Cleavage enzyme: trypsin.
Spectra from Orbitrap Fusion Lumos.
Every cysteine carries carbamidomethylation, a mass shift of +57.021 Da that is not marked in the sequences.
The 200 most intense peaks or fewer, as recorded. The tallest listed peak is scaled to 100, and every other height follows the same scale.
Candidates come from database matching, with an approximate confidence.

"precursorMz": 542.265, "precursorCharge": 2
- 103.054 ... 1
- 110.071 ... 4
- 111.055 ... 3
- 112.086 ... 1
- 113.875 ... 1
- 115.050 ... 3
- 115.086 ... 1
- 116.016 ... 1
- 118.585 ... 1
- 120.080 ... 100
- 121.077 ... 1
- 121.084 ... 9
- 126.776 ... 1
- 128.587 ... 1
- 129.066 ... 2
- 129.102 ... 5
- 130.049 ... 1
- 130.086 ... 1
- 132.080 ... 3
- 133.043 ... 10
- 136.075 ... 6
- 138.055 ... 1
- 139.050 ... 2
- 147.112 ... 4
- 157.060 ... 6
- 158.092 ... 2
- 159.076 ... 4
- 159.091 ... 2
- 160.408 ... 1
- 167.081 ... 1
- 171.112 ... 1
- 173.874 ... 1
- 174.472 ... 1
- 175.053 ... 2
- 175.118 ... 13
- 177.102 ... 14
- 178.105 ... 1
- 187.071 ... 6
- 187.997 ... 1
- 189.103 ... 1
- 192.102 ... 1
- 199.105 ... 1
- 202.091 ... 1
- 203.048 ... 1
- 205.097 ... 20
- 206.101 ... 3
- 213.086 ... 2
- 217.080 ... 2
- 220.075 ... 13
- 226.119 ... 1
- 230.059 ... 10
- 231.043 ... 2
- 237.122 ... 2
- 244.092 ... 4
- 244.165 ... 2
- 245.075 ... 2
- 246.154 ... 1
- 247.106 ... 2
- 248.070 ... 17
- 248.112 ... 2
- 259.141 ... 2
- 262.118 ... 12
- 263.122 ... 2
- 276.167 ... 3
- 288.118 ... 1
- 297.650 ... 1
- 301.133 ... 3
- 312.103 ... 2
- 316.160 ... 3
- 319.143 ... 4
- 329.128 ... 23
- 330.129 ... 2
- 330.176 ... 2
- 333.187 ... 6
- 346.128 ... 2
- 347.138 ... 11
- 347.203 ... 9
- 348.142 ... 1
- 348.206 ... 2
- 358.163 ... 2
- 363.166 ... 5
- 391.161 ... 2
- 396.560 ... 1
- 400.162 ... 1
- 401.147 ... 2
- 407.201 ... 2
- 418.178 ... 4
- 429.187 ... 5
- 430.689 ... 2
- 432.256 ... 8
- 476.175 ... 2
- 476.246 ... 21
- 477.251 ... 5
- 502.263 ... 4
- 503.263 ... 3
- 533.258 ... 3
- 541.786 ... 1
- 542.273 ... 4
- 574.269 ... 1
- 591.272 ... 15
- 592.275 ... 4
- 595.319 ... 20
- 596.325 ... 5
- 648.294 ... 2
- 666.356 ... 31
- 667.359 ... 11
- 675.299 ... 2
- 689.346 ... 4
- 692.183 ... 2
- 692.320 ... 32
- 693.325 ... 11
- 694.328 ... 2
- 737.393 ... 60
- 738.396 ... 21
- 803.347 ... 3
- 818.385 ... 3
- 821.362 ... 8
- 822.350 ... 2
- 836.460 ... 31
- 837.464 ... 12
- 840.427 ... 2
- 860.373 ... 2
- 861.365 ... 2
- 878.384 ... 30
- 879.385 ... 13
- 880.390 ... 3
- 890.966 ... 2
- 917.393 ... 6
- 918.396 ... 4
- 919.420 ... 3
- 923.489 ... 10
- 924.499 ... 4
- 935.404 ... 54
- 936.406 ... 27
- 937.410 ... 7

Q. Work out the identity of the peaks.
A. 175.12 is y1, 246.15 is y2, 333.19 is y3, 432.26 is y4, 595.32 is y5, 666.36 is y6, 737.39 is y7, 836.46 is y8, 923.49 is y9, 248.07 is b2, 347.14 is b3, 418.18 is b4, 158.09 is y1-17, 316.16 is y3-17, 230.06 is b2-18, 329.13 is b3-18, 400.16 is b4-18, 133.04 is a1, 220.08 is a2, 319.14 is a3, 533.26 is precursor-18^2, 112.09 is Imm-R-17, 136.08 is Imm-Y, 330.13 is b3-18 iso1, 348.14 is b3 iso1, 596.33 is y5 iso1, 667.36 is y6 iso1, 738.40 is y7 iso1, 837.46 is y8 iso1, 924.50 is y9 iso1

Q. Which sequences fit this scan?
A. CSVAAYVSAR
Assignment confidence: confident, 99%

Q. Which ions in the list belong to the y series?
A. y1, y2, y3, y4, y5, y6, y7, y8 and y9.

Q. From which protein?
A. Insulin receptor (INSR, P06213), residues 834 to 843.

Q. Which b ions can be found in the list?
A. b2, b3 and b4.

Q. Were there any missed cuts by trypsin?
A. Zero.